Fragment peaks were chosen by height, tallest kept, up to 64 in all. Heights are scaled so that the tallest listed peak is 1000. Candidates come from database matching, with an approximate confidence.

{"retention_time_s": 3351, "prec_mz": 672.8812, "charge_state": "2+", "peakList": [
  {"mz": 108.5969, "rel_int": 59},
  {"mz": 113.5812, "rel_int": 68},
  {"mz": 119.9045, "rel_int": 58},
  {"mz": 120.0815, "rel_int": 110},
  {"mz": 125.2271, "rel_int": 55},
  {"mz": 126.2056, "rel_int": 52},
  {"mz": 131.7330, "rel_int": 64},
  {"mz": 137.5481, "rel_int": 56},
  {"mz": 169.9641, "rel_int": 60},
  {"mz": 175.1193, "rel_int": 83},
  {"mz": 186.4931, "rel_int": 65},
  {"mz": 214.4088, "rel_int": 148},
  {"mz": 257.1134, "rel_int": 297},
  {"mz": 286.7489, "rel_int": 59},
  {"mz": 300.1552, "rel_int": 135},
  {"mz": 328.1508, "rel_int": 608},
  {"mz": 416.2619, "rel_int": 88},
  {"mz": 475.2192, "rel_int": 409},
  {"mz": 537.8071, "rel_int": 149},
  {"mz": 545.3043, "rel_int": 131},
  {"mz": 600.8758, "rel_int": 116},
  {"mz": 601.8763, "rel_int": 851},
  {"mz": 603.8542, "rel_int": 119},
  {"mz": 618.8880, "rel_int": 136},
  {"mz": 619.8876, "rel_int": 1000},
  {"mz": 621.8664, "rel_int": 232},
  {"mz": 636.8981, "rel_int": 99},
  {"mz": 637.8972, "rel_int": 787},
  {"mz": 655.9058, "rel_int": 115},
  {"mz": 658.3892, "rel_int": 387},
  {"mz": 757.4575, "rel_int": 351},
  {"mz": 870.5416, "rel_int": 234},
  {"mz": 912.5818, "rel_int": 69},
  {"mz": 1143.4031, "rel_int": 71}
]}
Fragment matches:
- 328.1508: b3
- 475.2192: b4
- 658.3892: y5
- 757.4575: y6
- 257.1134: b2
- 870.5416: y7
- 300.1552: a3
- 545.3043: y4
- 120.0815: imm. F
- 416.2619: y3
- 175.1193: y1
Best candidate: (+27.99)-LDAFLVLEQLR
Confidence in the match: very likely, 90%
PTMs: formylation on the N-terminus
Formula: C62H101N15O18
Precursor mass error: +2.2 ppm
Bonds covered: 8 of 10
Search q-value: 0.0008
From protein: Myosin-11 (Myh11, O08638)
Location: 690-700

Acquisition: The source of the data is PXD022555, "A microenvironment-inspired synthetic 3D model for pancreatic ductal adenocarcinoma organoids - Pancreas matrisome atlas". Sample species: Mus musculus. Recorded for this sample: strain: C57BL/6; material: pancreas; health: normal; extract: extracellular matrix proteins. Cleavage enzyme: trypsin. MS instrument: Q Exactive HF-X.